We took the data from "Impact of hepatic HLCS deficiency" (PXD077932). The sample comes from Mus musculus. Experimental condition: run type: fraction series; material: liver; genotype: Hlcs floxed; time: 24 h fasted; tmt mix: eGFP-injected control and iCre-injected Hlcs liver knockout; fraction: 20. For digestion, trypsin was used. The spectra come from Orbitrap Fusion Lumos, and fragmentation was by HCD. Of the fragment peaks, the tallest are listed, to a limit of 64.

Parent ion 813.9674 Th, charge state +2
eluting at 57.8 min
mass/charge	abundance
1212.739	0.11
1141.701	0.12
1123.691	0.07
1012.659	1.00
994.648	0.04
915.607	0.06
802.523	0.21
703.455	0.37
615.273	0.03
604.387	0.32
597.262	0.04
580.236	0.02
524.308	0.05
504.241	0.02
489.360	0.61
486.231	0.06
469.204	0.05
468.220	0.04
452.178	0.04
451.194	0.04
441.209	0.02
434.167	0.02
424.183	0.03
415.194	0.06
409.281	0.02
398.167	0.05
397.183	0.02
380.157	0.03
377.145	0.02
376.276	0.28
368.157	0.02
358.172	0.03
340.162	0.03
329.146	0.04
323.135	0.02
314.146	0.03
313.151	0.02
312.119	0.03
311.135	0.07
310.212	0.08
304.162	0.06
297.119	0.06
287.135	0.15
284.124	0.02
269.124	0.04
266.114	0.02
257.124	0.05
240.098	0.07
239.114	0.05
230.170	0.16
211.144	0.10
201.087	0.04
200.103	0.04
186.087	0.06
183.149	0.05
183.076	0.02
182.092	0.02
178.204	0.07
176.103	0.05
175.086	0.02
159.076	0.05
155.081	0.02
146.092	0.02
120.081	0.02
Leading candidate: TGQQAEPLVVDLK(tmt) (confidence 99%)
Modifications: a TMT 6/10/11-plex tag on K13 | Chemical formula: C69[13C]4H124N17[15N]O23 | Calculated monoisotopic mass: 1625.9191 Da | Share of listed intensity explained: 84% | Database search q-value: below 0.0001 | Protein: Disabled homolog 2 (Dab2, P98078) | Protein positions: 151-163 | Residues whose order the peaks leave open: T1-G2
Peak assignments: y1 = 376.276; y2 = 489.360; y3 = 604.387; y4 = 703.455; y5 = 802.523; y6 = 915.607; y7 = 1012.659; y8 = 1141.701; y9 = 1212.739; b2 = 159.076; b3 = 287.135; b4 = 415.194; b5 = 486.231; b6 = 615.273; y7-H2O = 994.648; y8-H2O = 1123.691; b3-H2O = 269.124; b4-H2O = 397.183; b4-NH3 = 398.167; b5-H2O = 468.220; b5-NH3 = 469.204; b6-H2O = 597.262; internal AE-H2O = 183.076; internal PL-CO = 183.149; internal GQ = 186.087; internal QA = 200.103; internal AE = 201.087; internal PL = 211.144; internal QQ = 257.124; internal PLV = 310.212; internal QAE-H2O = 311.135; internal GQQ = 314.146; internal QAE = 329.146; internal PLVV = 409.281; internal PLVVD = 524.308; intact tag = 230.170